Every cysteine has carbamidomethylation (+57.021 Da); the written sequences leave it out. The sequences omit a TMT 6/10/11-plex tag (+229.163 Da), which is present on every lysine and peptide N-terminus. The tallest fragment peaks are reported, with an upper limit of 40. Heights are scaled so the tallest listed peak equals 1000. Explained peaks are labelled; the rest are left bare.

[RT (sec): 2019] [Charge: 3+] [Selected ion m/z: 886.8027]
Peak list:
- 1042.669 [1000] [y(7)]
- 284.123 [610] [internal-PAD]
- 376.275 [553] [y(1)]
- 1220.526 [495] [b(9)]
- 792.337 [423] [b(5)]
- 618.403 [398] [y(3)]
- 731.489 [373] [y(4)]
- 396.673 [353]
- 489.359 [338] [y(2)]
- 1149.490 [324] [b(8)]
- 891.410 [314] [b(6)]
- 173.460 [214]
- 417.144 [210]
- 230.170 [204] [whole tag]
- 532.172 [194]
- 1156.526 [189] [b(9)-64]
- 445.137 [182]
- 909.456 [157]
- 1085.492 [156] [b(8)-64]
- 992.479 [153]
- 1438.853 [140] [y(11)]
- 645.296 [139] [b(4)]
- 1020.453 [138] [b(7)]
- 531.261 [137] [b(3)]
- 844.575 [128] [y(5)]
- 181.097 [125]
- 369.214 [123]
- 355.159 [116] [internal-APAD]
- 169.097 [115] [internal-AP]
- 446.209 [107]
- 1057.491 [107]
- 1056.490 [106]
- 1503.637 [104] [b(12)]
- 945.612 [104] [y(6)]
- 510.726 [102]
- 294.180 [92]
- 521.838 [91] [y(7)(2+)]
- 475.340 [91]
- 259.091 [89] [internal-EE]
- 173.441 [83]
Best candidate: EGDNM[+15.9949]VEEAPADIPTLLELK, 99%
Monoisotopic mass: 2657.3875 Da
Error: -0.5 ppm
Bond coverage: 15 of 19
Neutral mass: 2657.386 Da
Order not shown by the fragments: E1-D3, P10-D12

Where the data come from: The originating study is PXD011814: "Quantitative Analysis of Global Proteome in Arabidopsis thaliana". The sample is from Arabidopsis thaliana. Liquid nitrogen grinding, urea lysis, TCA precipitation, trypsin digestion, TMT 6-plex labelling, high pH RP-HPLC into 18 fractions, nanoLC-MS/MS on Q Exactive with EASY-nLC 1000. Sample conditions: material: seedling. Protease used: trypsin. The spectra come from Q Exactive, and fragmentation was by HCD.